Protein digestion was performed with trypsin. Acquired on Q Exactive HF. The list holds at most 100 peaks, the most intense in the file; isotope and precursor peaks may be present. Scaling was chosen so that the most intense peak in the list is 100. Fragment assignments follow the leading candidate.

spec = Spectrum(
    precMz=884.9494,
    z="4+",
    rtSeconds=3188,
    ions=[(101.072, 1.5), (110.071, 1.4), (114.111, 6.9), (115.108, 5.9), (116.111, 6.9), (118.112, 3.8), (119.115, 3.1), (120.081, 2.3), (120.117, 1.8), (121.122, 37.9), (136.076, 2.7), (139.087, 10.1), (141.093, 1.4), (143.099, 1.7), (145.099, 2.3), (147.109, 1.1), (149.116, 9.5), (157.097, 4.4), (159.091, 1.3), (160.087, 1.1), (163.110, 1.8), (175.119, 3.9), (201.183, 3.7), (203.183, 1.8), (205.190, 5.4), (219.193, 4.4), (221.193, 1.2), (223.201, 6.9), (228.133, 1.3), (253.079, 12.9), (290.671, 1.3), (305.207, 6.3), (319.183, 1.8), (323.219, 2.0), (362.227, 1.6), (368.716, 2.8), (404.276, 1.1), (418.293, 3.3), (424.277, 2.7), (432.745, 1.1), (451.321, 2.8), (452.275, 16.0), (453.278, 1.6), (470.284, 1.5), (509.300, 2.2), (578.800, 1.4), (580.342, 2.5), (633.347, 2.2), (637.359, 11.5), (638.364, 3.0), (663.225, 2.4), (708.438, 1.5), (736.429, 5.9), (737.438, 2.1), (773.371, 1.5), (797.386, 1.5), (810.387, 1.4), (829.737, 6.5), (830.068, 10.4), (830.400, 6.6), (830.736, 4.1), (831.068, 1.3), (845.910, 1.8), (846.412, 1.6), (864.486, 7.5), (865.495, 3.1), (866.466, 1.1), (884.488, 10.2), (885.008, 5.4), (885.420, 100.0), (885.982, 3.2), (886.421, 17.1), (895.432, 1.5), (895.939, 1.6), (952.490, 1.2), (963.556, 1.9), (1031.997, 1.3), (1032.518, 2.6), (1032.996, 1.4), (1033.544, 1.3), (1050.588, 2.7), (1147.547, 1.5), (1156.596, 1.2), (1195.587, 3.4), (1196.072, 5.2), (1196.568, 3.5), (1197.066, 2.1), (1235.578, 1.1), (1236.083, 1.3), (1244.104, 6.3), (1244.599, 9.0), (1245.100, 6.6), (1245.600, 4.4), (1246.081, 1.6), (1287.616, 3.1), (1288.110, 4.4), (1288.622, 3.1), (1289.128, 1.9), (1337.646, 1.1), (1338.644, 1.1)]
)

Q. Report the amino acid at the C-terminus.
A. Arginine, R.

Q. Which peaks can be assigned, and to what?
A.
y1 +R 175.119
y5 773.371
y8 +VQR 1156.596
y8^2 578.800
y12^2 810.387
y13^2 +A 845.910
y14^2 +V 895.432
y16^2 +C(+57.02)L 1031.997
y19^2 +PTE 1195.587
y19^3 797.386
y20^2 +P 1244.104
y20^3 829.737
y21^2 +S 1287.616
b1 +(+304.21)-G 362.227
b2 +F 509.300
b3 +A 580.342
b4 +G 637.359
b5 +V 736.429
b6 +Q 864.486
b7 +V 963.556
b8 +S 1050.588
y20-17^2 1235.578
b8-17 1033.544
a5 708.438
int AGV 228.133
imm Q 101.072
imm Y 136.076
imm W 159.091
tag reporter 114.111
tag reporter 115.108
tag reporter 116.111
tag reporter 118.112
tag reporter 119.115
tag reporter 120.117
tag reporter 121.122
b4 M+1 638.364
b5 M+1 737.438
y20^3 M+1 830.068
y20^3 M+2 830.400
y20^3 M+3 830.736
y13^2 M+1 846.412
b6 M+1 865.495
y14^2 M+1 895.939
y20-17^2 M+1 1236.083
y20^2 M+1 1244.599
y20^2 M+2 1245.100
y20^2 M+3 1245.600
y21^2 M+1 1288.110
y21^2 M+2 1288.622
y21^2 M+3 1289.128

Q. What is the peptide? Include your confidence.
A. (+304.21)-GFAGVQVSPPTEC(+57.02)LVAYQGDVQRPWWER
Match probability: 0.99

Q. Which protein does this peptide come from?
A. Alpha-amylase (C7M84_003334, A0A3R7QGA4), residues 52 to 79.

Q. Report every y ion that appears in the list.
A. y1, y5, y8, y12, y13, y14, y16, y19, y20 and y21.

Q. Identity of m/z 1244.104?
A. m/z 1244.104 = y20^2; the last 20 residues (PPTECLVAYQGDVQRPWWER), charge 2+.